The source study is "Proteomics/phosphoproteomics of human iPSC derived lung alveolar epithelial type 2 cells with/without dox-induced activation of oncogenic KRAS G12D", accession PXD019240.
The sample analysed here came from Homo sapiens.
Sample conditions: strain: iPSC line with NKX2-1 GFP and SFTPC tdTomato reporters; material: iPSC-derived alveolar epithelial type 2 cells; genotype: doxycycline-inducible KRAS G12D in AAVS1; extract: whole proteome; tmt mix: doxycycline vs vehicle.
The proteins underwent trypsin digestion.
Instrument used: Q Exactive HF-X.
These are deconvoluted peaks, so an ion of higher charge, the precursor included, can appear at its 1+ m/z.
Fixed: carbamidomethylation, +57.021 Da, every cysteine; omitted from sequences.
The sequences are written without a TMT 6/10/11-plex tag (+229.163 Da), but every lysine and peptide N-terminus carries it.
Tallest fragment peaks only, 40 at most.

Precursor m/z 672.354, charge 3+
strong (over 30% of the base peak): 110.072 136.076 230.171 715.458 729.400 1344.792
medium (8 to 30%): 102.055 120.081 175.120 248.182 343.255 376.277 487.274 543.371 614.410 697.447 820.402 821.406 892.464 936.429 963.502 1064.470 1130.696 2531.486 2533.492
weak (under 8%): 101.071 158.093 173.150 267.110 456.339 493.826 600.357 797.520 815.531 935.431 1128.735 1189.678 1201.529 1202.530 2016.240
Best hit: LISATVHEDGCEVSIR - 99%
Formula: C82[13C]4H144N23[15N]O29S | Calculated monoisotopic mass: 2014.0356 Da | Backbone bonds with an ion: 10 of 15 | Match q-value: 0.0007 | Protein's organism: Homo sapiens
Annotation: 175.120 is y1; 820.402 is y7; 935.431 is y8; 1064.470 is y9; 1201.529 is y10; 343.255 is b1; 456.339 is b2; 543.371 is b3; 614.410 is b4; 715.458 is b5; 158.093 is y1-NH3; 697.447 is b5-H2O; 102.055 is immonium E; 110.072 is immonium H; 230.171 is tag ion; 1202.530 is y10+i